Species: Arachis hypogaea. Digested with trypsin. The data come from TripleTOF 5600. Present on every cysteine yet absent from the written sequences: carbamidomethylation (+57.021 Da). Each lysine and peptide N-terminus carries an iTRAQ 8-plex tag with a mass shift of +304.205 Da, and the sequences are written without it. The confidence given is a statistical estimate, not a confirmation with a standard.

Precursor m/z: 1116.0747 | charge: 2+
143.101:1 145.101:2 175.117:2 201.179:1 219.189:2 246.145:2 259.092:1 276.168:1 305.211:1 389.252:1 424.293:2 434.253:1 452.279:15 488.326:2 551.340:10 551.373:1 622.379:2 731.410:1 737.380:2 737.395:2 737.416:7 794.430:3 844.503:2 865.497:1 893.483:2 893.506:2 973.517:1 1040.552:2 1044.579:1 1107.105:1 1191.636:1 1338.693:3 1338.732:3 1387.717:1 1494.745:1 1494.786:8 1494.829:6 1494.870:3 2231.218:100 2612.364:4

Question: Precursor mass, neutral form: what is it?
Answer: Mass (neutral) 2230.135 Da, computed as (m/z − 1.00728) × 2.

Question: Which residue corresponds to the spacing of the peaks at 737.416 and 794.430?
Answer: Spacing 57.014 -> glycine (G), residue mass 57.021.

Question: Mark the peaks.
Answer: y1+ 175.12, y2+ 276.17, y3+ 389.25, y4+ 488.33, y6+ 731.41, y7+ 844.50, y8+ 973.52, y9+ 1044.58, y10+ 1191.64, y11+ 1338.69, y13+ 1494.79, b1+ 452.28, b2+ 551.34, b3+ 622.38, b4+ 737.42, b5+ 794.43, b6+ 893.51, b7+ 1040.55, b10+ 1387.72, a1+ 424.29, p-H2O++ 1107.11, intact tag 305.21

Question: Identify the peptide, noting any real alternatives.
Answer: FVADGVFFAELNEVLTR
Certainty: high
Other candidates: n/a

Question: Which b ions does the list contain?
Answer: b1, b2, b3, b4, b5, b6, b7 and b10.

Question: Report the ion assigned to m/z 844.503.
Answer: m/z 844.503 is identified as y7+, representing the last 7 residues (LNEVLTR), charge 1+.

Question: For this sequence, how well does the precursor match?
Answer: The mass error is -26.5 ppm, as the calculated m/z is 1116.1043.